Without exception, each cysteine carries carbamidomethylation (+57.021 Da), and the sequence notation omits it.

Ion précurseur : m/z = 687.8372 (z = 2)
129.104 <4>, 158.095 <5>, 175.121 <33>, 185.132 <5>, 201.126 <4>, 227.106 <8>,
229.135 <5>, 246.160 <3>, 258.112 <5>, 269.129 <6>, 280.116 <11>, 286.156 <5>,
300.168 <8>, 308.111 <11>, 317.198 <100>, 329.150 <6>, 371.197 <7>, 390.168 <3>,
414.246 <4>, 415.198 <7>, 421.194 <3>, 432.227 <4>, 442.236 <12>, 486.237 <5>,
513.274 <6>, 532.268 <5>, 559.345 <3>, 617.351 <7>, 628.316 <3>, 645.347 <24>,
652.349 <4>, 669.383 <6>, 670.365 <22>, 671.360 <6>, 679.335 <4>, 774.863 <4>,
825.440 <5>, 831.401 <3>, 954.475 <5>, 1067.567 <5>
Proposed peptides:
1) CFIEGEHVQQK	tentative
Fragment ions: a2+ (280.12); b2+ (308.11); b3+ (421.19); y8+ (954.48); y9+ (1067.57)

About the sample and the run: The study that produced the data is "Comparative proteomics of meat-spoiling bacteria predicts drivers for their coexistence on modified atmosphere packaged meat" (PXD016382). Sample details: material: bacterial cells; medium: meat simulation medium; time: exponential growth phase. Enzyme used for proteolysis: trypsin. These are HCD spectra acquired on Q Exactive HF-X.